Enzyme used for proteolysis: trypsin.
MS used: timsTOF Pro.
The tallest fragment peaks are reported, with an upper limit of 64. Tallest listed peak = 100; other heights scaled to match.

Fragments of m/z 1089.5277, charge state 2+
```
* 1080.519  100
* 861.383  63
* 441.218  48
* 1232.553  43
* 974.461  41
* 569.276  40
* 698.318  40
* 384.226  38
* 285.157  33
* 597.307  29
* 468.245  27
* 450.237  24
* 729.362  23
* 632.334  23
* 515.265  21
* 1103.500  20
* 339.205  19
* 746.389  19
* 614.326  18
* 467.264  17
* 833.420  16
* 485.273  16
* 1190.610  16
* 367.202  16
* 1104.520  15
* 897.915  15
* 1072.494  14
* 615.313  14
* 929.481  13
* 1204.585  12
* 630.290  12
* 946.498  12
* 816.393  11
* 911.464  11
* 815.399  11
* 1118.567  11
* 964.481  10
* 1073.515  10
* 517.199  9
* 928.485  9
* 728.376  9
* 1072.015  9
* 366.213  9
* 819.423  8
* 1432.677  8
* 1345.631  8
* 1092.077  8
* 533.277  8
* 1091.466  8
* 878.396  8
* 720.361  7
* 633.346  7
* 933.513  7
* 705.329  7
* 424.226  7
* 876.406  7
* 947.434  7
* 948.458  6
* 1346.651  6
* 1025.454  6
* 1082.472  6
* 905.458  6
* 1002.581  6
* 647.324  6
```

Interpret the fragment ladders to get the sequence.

Precursor record: m/z 1089.5277 | charge 2+ | neutral mass 2177.041 Da.

y series read C-terminus first; origin at water plus a proton (19.018):
y? 441.218: +422.200 = residues not identified by this step
y? 569.276: +128.058 = Q
y? 698.318: +129.042 = E
y? 861.383: +163.065 = Y
y? 974.461: +113.078 = L/I
y? 1103.500: +129.039 = E
y? 1232.553: +129.053 = E
y? 1345.631: +113.078 = L/I
y? 1432.677: +87.046 = S
From the last y ion to the whole peptide (MH+): 745.37 = residues not identified by this step

b ladder from the N-terminus, baseline proton = 1.007:
b? 285.157: +284.150 = a mass that would fit Q + R
b? 384.226: +99.069 = V
b? 485.273: +101.047 = T
b? 632.334: +147.061 = F
b? 746.389: +114.055 = N
b? 833.420: +87.031 = S
b? 946.498: +113.078 = L/I
b? 1204.585: +258.087 = maybe E + E

Sequence with mass gaps: [gap 284.150]VTFNSLEELYEQ[gap 422.200]. Any L could be I.

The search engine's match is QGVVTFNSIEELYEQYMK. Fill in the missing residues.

284.150: QGV, 284.148 by calculation
422.200: YMK, 422.199 by calculation
The whole peptide comes to 2177.035 Da, against 2177.041 measured.

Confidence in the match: confident, 99%
Fragment assignments: 441.218 -> y3+, 569.276 -> y4+, 698.318 -> y5+, 861.383 -> y6+, 974.461 -> y7+, 1103.500 -> y8+, 1232.553 -> y9+, 1345.631 -> y10+, 1432.677 -> y11+, 897.915 -> y14++, 947.434 -> y15++, 285.157 -> b3+, 384.226 -> b4+, 485.273 -> b5+, 632.334 -> b6+, 746.389 -> b7+, 833.420 -> b8+, 946.498 -> b9+, 1204.585 -> b11+, 366.213 -> b4-H2O+, 367.202 -> b4-NH3+, 467.264 -> b5-H2O+, 468.245 -> b5-NH3+, 614.326 -> b6-H2O+, 615.313 -> b6-NH3+, 728.376 -> b7-H2O+, 729.362 -> b7-NH3+, 815.399 -> b8-H2O+, 816.393 -> b8-NH3+, 928.485 -> b9-H2O+, 929.481 -> b9-NH3+, 1080.519 -> precursor-H2O++